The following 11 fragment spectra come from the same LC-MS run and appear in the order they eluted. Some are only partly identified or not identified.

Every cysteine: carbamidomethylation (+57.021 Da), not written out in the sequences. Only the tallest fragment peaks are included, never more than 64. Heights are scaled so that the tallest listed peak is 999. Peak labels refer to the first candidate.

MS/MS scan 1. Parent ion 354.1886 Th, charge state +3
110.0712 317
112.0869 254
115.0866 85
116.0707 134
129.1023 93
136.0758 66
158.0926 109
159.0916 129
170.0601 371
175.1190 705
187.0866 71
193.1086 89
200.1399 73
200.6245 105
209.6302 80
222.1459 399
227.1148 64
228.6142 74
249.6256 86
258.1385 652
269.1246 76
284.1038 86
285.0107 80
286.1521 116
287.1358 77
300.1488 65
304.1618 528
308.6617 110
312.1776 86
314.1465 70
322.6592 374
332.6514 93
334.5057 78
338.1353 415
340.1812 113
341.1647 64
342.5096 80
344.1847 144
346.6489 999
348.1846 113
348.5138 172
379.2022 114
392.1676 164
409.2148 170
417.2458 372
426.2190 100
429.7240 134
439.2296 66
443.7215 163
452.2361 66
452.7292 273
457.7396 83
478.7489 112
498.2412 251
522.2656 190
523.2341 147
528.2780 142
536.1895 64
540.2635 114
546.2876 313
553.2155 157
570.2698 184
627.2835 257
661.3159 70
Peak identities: -
Call: no peptide assigned

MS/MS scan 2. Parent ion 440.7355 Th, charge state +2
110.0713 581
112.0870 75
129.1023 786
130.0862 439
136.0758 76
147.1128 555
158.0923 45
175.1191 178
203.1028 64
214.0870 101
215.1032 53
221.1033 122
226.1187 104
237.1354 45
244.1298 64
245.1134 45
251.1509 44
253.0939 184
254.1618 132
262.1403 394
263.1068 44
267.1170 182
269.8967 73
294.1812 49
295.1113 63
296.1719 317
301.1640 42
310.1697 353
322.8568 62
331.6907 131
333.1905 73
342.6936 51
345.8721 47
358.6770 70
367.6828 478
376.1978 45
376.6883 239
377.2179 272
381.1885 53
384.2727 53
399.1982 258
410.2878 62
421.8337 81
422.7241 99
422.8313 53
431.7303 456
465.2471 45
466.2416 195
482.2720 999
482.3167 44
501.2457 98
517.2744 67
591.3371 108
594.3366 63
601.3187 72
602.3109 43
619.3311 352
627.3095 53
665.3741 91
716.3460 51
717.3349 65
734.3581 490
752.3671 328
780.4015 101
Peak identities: -
Call: no reliable match

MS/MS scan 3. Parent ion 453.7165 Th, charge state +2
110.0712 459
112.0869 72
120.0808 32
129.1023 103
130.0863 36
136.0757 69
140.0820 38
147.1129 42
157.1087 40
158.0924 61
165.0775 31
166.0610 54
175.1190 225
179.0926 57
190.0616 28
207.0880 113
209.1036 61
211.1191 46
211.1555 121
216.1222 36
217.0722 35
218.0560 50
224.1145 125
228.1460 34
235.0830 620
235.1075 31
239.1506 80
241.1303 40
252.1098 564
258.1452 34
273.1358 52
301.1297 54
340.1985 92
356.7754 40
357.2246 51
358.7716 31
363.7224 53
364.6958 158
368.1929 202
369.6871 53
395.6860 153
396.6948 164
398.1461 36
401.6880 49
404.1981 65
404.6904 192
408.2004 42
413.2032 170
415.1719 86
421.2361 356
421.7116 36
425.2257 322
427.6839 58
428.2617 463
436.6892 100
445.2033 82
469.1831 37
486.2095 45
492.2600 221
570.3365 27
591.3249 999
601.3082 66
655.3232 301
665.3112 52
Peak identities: {"y1": 175.1190, "y4": 492.2600, "y5": 655.3232, "y6 2+": 396.6948, "b2": 252.1098, "b3": 415.1719, "b4": 486.2095, "y1-H2O": 157.1087, "y1-NH3": 158.0924, "y3-CH4SO": 357.2246, "y3-NH3": 404.1981, "y4-CH4SO": 428.2617, "y5-CH4SO": 591.3249, "y6-CH4SO 2+": 364.6958, "b2-NH3": 235.0830, "b3-NH3": 398.1461, "b4-NH3": 469.1831, "a2": 224.1145, "parent-NH3 2+": 445.2033, "immonium H": 110.0712, "immonium R-NH3": 112.0869, "immonium Y": 136.0757}
Call: NHYAVM(ox)R
Estimated probability: 85%
Matched intensity: 60%; Order taken from the database: V5-M6

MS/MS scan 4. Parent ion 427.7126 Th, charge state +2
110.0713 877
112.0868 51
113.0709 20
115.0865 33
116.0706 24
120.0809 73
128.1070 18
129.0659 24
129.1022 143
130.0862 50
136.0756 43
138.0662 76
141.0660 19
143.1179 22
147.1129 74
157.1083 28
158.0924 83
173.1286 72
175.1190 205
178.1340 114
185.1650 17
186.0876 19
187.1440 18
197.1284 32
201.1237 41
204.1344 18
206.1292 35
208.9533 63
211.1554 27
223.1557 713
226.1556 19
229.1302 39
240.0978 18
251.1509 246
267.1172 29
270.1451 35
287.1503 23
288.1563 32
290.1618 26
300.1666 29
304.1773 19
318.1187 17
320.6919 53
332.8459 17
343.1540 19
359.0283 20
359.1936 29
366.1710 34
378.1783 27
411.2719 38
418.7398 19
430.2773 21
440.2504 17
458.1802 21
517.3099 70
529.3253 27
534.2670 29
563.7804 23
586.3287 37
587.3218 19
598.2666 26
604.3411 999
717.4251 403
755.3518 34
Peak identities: -
Call: no confident match

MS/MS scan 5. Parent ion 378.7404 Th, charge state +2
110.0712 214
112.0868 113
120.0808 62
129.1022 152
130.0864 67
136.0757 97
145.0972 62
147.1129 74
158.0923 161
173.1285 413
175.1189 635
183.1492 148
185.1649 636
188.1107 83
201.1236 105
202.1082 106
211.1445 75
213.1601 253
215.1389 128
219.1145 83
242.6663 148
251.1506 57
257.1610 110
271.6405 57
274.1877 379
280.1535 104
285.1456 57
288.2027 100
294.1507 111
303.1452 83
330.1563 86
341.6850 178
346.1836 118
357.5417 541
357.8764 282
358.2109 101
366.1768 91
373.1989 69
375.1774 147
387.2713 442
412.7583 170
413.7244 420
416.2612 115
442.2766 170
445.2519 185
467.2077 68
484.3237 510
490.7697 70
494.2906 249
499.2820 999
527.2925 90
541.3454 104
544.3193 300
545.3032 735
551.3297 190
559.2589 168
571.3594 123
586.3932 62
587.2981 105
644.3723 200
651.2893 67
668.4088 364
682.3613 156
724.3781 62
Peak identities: {"y1": 175.1189, "y4": 346.1836, "y5": 445.2519, "y6": 544.3193, "b2": 213.1601, "y1-NH3": 158.0923, "y6-NH3": 527.2925, "a2": 185.1649, "immonium R-NH3": 112.0868}
Call: VLVVGGGR
Estimated probability: 70%
Likely co-fragmented peptide: M(ox)YRPSPLVR (3+), giving y2 274.1877, y3 387.2713, b3 467.2077, y4 484.3237, y5 571.3594, b5 651.2893, y6 668.4088

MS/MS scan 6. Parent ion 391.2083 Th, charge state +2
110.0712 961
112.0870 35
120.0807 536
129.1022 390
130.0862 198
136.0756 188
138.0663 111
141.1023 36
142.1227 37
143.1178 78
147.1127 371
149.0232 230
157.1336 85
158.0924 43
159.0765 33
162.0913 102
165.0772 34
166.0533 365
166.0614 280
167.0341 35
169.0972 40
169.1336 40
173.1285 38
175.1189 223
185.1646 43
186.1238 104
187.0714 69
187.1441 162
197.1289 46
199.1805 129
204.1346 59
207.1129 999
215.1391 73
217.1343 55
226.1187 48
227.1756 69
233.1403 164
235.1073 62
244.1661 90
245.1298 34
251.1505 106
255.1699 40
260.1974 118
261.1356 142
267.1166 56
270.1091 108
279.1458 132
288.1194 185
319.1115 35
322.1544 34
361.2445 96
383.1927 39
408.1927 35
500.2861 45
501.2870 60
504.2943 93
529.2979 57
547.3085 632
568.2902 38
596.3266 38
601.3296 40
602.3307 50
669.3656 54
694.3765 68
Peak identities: {"y1": 147.1127, "y2": 260.1974, "y3": 361.2445, "y5": 547.3085, "y6": 694.3765, "b2": 235.1073, "y1-H2O": 129.1022, "y1-NH3": 130.0862, "y5-H2O": 529.2979, "a2": 207.1129, "internal GET-H2O": 270.1091, "internal GET": 288.1194, "immonium F": 120.0807}
Call: SFGETLK
Estimated probability: 75%

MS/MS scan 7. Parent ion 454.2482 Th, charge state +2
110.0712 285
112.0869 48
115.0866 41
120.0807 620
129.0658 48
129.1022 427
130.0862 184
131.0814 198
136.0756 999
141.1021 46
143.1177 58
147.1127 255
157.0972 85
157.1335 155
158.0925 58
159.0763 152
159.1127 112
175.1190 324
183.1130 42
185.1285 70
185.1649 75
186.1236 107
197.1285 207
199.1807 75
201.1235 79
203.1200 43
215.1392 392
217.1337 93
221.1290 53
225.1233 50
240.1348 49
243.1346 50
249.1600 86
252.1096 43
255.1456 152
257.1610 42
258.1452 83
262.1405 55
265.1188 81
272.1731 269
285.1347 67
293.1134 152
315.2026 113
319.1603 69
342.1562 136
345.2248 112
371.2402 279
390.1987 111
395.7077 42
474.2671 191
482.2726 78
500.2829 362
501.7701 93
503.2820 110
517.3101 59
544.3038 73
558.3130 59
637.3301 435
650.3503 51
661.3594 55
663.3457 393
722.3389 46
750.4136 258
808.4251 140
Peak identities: {"y2": 262.1405, "y3": 319.1603, "y4": 390.1987, "y5": 503.2820, "y6": 650.3503, "y8": 808.4251, "b2": 157.0972, "b3": 258.1452, "y8-H2O 2+": 395.7077, "b3-H2O": 240.1348, "b5-H2O": 500.2829, "a2": 129.1022, "internal AGK": 257.1610, "immonium F": 120.0807}
Call: VGTFLAGKD
Estimated probability: 95%
Matched intensity: 23%; Order taken from the database: K8-D9
Likely co-fragmented peptide: SALYEGIR (2+), giving b2 159.0763, y1 175.1190, y3 345.2248, y4 474.2671, y5 637.3301, y6 750.4136

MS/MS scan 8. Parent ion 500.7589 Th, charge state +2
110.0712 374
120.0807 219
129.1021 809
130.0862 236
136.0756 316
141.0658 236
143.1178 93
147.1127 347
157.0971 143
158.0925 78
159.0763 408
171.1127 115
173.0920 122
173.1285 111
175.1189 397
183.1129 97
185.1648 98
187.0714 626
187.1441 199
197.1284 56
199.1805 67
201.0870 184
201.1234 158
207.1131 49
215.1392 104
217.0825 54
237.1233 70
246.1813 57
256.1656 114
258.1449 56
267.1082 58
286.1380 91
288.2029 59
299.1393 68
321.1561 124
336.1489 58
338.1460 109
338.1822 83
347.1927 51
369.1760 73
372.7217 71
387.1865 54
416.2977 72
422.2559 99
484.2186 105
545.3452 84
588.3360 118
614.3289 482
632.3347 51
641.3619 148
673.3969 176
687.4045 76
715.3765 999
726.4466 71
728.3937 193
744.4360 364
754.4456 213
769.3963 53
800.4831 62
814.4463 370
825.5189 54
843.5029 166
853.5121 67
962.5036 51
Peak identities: {"y1": 175.1189, "y2": 338.1822, "y4": 614.3289, "y5": 715.3765, "y6": 814.4463, "b2": 187.0714, "b3": 286.1380, "b4": 387.1865, "y1-NH3": 158.0925, "y2-NH3": 321.1561, "y3-NH3": 484.2186, "b4-H2O": 369.1760, "a2": 159.0763, "a3": 258.1449, "immonium Y": 136.0756}
Call: GEVTIYYR
Estimated probability: 80%
Likely co-fragmented peptide: AELVAAVAEK (2+), giving y1 147.1127, b2 201.0870, y3 347.1927, y6 588.3360, y7 687.4045, y8 800.4831

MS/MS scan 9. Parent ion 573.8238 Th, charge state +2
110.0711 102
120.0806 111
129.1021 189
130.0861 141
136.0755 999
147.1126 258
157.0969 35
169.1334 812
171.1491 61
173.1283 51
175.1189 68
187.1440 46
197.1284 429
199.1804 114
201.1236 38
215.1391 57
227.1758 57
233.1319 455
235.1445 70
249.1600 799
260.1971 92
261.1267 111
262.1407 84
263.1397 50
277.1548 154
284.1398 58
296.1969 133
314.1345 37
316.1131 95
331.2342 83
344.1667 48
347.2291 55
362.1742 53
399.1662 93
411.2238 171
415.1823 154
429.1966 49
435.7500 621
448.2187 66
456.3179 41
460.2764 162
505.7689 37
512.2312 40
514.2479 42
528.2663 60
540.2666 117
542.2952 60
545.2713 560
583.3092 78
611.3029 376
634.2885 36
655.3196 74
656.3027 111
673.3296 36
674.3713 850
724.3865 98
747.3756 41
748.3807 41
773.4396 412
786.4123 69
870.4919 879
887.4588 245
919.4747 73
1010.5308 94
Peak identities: {"y1": 147.1126, "y2": 260.1971, "y3": 331.2342, "y4": 460.2764, "y6": 674.3713, "y7": 773.4396, "y8": 870.4919, "y8 2+": 435.7500, "b2": 277.1548, "b8": 887.4588, "y1-H2O": 129.1021, "y1-NH3": 130.0861, "a2": 249.1600, "internal PV-CO": 169.1334, "internal PV": 197.1284, "internal PVV": 296.1969, "internal DEA": 316.1131, "internal PVVD": 411.2238, "internal VDEA": 415.1823, "internal DEAI": 429.1966, "internal PVVDE": 540.2666, "internal PVVDEA": 611.3029, "immonium Y": 136.0755}
Call: IYPVVDEAIK
Estimated probability: 95%
Matched intensity: 70%; Order taken from the database: I1-Y2, V5-D6
Likely co-fragmented peptide: M(ox)ITIQPWDK (2+), giving b2 261.1267, y2 262.1407, b3 362.1742, y3 448.2187, y4 545.2713, y5 673.3296, y6 786.4123

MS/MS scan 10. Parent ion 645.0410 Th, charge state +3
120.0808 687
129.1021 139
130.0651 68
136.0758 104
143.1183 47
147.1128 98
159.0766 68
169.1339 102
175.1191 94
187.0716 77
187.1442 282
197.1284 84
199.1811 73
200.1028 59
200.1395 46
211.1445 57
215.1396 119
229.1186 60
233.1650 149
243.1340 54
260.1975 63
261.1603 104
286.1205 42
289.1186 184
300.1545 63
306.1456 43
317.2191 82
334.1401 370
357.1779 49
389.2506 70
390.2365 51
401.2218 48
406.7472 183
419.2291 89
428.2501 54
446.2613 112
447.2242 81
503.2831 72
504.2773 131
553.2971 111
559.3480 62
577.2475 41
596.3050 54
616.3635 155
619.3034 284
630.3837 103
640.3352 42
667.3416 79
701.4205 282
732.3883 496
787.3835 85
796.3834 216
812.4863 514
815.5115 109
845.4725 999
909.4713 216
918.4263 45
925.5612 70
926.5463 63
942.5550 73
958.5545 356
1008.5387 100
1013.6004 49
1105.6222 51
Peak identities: {"y1": 147.1128, "y2": 260.1975, "y4": 503.2831, "y5": 616.3635, "y7": 812.4863, "y7 2+": 406.7472, "b7": 596.3050, "b8": 667.3416, "b9": 796.3834, "b10": 909.4713, "b11": 1008.5387, "y1-H2O": 129.1021, "internal LNE": 357.1779, "internal PVLNE": 553.2971}
Call: APTPSAAAELVIPVLNELK
Estimated probability: 98%
Matched intensity: 23%; Order taken from the database: A1-A7, P13-V14, N16-E17

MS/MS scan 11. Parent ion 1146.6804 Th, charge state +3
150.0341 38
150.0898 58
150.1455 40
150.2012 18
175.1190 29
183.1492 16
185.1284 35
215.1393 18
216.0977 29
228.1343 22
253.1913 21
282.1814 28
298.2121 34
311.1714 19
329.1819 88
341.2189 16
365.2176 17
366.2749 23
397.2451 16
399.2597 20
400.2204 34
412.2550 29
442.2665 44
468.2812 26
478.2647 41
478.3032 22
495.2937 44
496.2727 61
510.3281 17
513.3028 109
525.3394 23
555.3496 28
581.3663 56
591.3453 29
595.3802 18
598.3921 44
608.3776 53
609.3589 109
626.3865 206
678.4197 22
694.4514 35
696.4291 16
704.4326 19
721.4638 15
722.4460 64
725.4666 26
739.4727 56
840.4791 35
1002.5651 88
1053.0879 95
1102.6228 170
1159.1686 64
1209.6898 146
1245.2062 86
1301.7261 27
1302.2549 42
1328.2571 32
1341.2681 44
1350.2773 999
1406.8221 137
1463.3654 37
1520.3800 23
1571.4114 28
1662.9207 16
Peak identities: {"y1": 175.1190, "y6": 725.4666, "y15 2+": 840.4791, "y18 2+": 1002.5651, "y19 2+": 1053.0879, "y20 2+": 1102.6228, "y21 2+": 1159.1686, "y22 2+": 1209.6898, "y23 2+": 1245.2062, "y25 2+": 1350.2773, "y26 2+": 1406.8221, "y27 2+": 1463.3654, "y28 2+": 1520.3800, "b2": 185.1284, "b3": 298.2121, "b4": 399.2597, "b5": 513.3028, "b6": 626.3865, "b7": 739.4727, "y15-NH3": 1662.9207, "y25-H2O 2+": 1341.2681, "b5-H2O": 495.2937, "b5-NH3": 496.2727, "b6-H2O": 608.3776, "b6-NH3": 609.3589, "b7-H2O": 721.4638, "b7-NH3": 722.4460, "a6": 598.3921, "internal IT": 215.1393, "internal TN": 216.0977, "internal NL": 228.1343, "internal PLA": 282.1814, "internal ITN-H2O": 311.1714, "internal ITN": 329.1819, "internal NLL": 341.2189, "internal LITN": 442.2665, "internal PLATIV": 595.3802}
Call: ALITNLLPLATIVTPNIPEAETITGRPILNLR
Estimated probability: 99%
Matched intensity: 80%; Order taken from the database: A1-L2, P8-L9, P15-I17, P18-R26, P27-L31

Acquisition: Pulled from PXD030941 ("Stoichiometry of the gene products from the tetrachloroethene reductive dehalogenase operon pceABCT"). The sample is from Dehalobacter restrictus. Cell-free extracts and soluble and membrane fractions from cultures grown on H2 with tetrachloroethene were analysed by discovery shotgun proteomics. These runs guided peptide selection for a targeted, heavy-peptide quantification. The protease here was trypsin. The mass spectrometer used was Orbitrap Exploris 480, with HCD as the fragmentation method.